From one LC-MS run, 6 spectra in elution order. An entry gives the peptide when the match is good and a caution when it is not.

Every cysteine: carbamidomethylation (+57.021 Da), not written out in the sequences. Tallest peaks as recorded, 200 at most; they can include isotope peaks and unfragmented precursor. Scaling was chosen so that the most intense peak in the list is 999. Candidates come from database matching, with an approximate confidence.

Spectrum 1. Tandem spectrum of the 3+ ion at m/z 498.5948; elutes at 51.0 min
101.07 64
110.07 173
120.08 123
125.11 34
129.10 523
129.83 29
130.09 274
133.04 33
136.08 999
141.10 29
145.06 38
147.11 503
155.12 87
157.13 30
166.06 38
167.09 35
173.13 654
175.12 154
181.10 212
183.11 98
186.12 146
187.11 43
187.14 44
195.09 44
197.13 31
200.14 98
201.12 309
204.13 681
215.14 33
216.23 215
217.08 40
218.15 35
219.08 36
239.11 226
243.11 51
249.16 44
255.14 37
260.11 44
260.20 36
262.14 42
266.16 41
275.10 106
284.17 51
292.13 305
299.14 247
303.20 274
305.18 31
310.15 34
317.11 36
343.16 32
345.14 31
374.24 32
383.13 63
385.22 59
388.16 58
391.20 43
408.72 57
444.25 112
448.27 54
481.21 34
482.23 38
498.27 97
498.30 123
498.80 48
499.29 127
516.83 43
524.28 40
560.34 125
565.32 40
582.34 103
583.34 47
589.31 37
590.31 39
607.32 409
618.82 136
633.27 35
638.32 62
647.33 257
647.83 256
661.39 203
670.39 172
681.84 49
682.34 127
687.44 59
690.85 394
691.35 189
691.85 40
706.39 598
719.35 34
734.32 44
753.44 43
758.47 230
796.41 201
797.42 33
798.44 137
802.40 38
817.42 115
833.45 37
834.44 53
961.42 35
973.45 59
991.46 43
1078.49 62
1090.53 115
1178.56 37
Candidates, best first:
  LSGGDH(ox)LHTGTVVGK [moderate, 70%]
  another sequence or form [very low, 30%]
Ion assignments: imm H (110.07) | y1-H2O (129.10) | y1-NH3 (130.09) | SG internal (145.06) | y1 (147.11) | a2 (173.13) | b2-H2O (183.11) | y2-H2O (186.12) | y2-NH3 (187.11) | b2 (201.12) | y2 (204.13) | HT internal (239.11) | b6++ (292.13) | y3 (303.20) | SGGD internal (317.11) | GGDH(ox) internal (383.13) | y10-NH3++ (524.28) | y6 (560.34) | y11++ (590.31) | y12++ (618.82) | y13-H2O++ (638.32) | y13++ (647.33) | y13++ M+1 (647.83) | y7 (661.39) | y14-H2O++ (681.84) | y14++ (690.85) | y14++ M+1 (691.35) | y14++ M+2 (691.85) | y8 (798.44) | b10-H2O (973.45) | b10 (991.46)

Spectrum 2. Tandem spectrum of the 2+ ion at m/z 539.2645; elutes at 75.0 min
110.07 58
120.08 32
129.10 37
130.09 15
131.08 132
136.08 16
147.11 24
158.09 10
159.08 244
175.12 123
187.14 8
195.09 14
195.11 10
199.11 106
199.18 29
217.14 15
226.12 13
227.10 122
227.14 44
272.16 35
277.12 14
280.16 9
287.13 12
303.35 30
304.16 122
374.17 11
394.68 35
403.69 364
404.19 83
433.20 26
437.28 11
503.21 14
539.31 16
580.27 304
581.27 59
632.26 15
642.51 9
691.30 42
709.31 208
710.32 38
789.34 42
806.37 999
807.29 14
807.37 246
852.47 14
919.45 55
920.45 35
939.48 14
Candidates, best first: no confident match

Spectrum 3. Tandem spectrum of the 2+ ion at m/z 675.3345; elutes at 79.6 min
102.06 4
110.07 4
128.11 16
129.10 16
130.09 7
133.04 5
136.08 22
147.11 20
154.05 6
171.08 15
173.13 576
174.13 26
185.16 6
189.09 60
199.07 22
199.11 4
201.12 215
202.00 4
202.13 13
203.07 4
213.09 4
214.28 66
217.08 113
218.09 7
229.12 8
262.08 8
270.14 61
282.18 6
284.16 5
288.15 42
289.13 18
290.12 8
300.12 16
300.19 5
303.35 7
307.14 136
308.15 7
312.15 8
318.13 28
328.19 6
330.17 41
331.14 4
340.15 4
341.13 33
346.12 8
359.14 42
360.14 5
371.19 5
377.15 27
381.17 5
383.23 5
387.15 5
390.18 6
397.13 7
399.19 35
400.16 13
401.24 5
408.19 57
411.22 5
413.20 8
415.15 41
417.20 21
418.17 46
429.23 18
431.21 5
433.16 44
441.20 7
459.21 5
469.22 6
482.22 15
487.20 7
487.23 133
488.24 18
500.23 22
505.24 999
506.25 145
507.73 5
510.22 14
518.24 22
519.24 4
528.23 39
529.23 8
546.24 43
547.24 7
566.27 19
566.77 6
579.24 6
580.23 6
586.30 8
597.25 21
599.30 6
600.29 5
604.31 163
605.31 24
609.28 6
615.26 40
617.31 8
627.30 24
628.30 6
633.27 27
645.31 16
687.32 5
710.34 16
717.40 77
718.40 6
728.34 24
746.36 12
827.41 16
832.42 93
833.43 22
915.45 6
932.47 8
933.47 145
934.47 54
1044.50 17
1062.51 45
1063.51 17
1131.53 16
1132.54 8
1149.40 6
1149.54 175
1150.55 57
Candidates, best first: no peptide assigned

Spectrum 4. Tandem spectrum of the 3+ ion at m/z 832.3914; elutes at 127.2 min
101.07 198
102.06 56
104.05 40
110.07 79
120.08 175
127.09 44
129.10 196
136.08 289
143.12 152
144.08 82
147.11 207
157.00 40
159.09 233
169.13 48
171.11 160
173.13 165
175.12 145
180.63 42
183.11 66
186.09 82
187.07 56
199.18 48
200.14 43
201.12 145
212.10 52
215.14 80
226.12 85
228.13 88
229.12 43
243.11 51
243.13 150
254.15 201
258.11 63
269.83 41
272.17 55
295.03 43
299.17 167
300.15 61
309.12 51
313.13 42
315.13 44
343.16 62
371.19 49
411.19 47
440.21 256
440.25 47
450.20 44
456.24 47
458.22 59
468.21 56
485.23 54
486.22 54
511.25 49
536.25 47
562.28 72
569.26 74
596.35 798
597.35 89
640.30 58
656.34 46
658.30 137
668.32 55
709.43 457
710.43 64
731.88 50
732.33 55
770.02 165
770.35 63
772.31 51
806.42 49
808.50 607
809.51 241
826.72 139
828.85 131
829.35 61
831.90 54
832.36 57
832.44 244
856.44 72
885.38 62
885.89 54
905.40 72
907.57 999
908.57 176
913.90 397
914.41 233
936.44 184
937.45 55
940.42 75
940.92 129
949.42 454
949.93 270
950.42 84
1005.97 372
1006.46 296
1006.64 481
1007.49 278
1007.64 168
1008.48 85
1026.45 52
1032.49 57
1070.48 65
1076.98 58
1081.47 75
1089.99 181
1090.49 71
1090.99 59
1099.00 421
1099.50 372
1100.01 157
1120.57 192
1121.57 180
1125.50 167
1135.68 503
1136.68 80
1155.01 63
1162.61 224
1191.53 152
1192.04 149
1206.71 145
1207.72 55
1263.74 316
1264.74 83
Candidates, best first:
  LGQGELAGILGATEDENVQGETQK, carrying a calcium ion in place of two protons (+37.947 Da) at an undetermined site [high, 90%]
Ion assignments: imm Q (101.07) | imm E (102.06) | y1-H2O (129.10) | a2 (143.12) | y1 (147.11) | b2 (171.11) | GQG internal (243.11) | b3 (299.17) | GEL internal (300.15) | QGE internal (315.13) | ENV internal (343.16) | GELA internal (371.19) | b5-NH3 (468.21) | b5 (485.23) | y5 (562.28) | y14++ (772.31) | parent-NH3+++ (826.72) | y15++ (828.85) | y15++ M+1 (829.35) | y16++ (885.38) | y16++ M+1 (885.89) | y17-NH3++ (905.40) | y17++ (913.90) | y18-H2O++ (940.42) | y18-NH3++ (940.92) | y18++ (949.42) | y18++ M+1 (949.93) | y18++ M+2 (950.42) | y19++ (1005.97) | y19++ M+1 (1006.46) | y9 (1032.49) | y20++ (1070.48) | y21-H2O++ (1089.99) | y21-H2O++ M+1 (1090.49) | y21-H2O++ M+2 (1090.99) | y21++ (1099.00) | y21++ M+1 (1099.50) | y21++ M+2 (1100.01) | y23++ (1191.53) | y23++ M+1 (1192.04)

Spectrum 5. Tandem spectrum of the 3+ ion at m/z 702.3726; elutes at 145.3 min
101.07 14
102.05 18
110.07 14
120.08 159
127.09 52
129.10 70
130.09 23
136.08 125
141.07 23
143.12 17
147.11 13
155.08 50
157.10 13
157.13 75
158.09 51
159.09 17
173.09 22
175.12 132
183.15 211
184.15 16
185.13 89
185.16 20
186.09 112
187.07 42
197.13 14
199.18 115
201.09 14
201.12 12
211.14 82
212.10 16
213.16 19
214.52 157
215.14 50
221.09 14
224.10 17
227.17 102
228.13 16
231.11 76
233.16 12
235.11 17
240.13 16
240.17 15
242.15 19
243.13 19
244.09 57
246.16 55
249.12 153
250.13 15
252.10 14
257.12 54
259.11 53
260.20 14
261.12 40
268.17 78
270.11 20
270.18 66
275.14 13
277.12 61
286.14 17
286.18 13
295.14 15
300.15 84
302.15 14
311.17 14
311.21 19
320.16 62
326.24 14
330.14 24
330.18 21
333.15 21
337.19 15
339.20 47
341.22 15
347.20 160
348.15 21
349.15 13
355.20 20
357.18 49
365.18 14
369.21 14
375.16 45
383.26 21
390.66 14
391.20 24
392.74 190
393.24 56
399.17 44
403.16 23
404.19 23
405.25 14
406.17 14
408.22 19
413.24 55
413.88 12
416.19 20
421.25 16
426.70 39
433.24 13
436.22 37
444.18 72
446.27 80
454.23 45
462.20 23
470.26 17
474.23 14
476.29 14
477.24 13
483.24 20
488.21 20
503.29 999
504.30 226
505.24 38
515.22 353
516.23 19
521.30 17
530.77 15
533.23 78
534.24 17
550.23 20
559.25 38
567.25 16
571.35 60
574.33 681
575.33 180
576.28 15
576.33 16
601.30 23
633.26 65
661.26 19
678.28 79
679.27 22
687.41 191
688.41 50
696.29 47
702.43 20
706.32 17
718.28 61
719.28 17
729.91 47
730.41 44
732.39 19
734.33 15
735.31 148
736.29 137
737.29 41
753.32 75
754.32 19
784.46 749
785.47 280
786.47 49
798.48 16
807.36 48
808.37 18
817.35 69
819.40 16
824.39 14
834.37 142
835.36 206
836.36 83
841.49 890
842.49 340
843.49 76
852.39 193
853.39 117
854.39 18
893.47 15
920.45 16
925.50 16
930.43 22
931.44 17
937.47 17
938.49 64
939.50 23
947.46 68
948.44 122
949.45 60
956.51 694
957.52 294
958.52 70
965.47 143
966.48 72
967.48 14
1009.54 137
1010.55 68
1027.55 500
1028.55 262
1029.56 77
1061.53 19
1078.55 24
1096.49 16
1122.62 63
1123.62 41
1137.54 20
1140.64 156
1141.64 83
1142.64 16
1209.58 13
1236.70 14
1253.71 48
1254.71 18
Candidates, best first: unknown

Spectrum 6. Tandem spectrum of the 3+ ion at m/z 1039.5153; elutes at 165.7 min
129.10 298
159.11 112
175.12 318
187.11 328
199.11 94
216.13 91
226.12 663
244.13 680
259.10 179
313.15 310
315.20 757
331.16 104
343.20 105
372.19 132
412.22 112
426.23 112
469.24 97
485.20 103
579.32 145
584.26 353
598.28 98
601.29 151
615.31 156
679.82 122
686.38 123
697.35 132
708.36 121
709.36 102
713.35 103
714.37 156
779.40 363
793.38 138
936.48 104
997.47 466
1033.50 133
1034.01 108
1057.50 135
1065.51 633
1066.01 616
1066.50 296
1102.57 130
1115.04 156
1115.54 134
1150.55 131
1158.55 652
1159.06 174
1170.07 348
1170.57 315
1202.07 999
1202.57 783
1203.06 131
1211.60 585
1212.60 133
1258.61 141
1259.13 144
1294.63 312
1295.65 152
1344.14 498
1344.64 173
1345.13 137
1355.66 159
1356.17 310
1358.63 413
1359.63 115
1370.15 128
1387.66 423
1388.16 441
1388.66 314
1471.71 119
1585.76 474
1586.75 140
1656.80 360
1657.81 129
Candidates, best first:
  VSGVSGNLSSVGSDTLANLM(ox)TLW(diox)AEEFKR [high, 90%]
Modified residues: oxidation on M20 and dioxidation on W23 | Calculated monoisotopic mass: 3115.5132 Da | Matched intensity: 86% | Backbone bonds with an ion: 19 of 28 | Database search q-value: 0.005
Ion assignments: a2 (159.11) | y1 (175.12) | b2 (187.11) | a3 (216.13) | b3-H2O (226.12) | b3 (244.13) | SGN internal (259.10) | a4 (315.20) | SGVS internal (331.16) | b4 (343.20) | SGNL internal (372.19) | b5-H2O (412.22) | b6-H2O (469.24) | y4 (579.32) | b7-NH3 (584.26) | b7 (601.29) | y10++ (679.82) | a8 (686.38) | b8-NH3 (697.35) | y5 (708.36) | y5 M+1 (709.36) | b8 (714.37) | y6 (779.40) | y12++ (793.38) | y7 (997.47) | parent-H2O+++ (1033.50) | y18++ (1065.51) | y18++ M+1 (1066.01) | y19++ (1115.04) | y19++ M+1 (1115.54) | y20++ (1158.55) | y20++ M+1 (1159.06) | y21-CH4SO++ (1170.07) | y21-CH4SO++ M+1 (1170.57) | y21++ (1202.07) | y21++ M+1 (1202.57) | y9 (1211.60) | y9 M+1 (1212.60) | y22++ (1258.61) | y10-CH4SO (1294.63) | y10-CH4SO M+1 (1295.65) | y24++ (1344.14) | y24++ M+1 (1344.64) | y25-CH4SO++ (1355.66) | y25-CH4SO++ M+1 (1356.17) | y10 (1358.63) | y10 M+1 (1359.63) | y25++ (1387.66) | y25++ M+1 (1388.16) | y25++ M+2 (1388.66) | y11 (1471.71) | y12 (1585.76) | y12 M+1 (1586.75) | y13 (1656.80) | y13 M+1 (1657.81)

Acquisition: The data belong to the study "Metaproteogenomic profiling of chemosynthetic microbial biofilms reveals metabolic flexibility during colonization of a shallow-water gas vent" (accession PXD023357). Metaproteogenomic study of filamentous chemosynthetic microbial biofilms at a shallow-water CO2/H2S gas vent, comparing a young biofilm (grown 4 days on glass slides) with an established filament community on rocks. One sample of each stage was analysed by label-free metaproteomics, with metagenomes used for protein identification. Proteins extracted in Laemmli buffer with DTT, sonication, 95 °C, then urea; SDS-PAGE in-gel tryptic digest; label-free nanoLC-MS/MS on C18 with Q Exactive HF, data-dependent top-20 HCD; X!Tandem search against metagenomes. Sample conditions: organism: microbial mat metagenome (Epsilon- and Gammaproteobacteria); material: filamentous microbial biofilm; setting: shallow-water marine gas vent, about 3 m depth; extract: total protein, Laemmli buffer and urea, in-gel trypsin digest; method: label-free nanoLC-MS/MS, C18, Q Exactive HF, data-dependent acquisition. The peptides come from proteins digested with trypsin.